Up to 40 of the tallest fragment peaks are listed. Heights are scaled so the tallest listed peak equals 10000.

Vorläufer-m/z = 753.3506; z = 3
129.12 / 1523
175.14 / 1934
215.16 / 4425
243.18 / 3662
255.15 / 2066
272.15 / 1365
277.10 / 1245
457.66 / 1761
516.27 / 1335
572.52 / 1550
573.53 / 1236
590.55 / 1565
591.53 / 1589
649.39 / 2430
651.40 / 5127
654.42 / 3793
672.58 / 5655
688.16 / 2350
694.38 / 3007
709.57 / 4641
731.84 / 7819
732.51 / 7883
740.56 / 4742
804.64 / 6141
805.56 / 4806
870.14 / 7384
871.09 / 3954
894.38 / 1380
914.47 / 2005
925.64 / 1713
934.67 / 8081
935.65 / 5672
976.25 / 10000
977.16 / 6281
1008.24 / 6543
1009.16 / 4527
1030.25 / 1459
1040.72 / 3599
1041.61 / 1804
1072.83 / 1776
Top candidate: LEM[Oxidation]EMEAARHEHQVMLMR selected as M+1
Reliability: 0.90
PTMs: oxidation on M3; Formula: C92H153N29O29S4; Monoisotopic mass: 2256.0272 Da; Intensity explained: 46%; Observed mass: 2257.030 Da (M+1 peak); Order not fixed by the main ion series: E6-E11, H12-Q13, V14-L16
Assigned peaks: 175.14 y1, 215.16 a2, 243.18 b2, 457.66 y7²⁺, 649.39 y5, 651.40 b16³⁺, 672.58 b11²⁺ or y16³⁺, 804.64 y13²⁺, 870.14 y14²⁺, 914.47 y7, 925.64 y15-H2O²⁺, 934.67 y15²⁺, 976.25 b16²⁺, 1008.24 y16²⁺, 1072.83 y17²⁺

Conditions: The origin of the sample is Homo sapiens. The sample: strain: HEK293T; material: cells; extract: GFP-Trap immunoprecipitate, on-bead tryptic digest. The protease used was trypsin. The measurements used Orbitrap Fusion as the mass spectrometer and HCD for fragmentation. Low-resolution MS/MS; allow 0.5 m/z on fragment masses.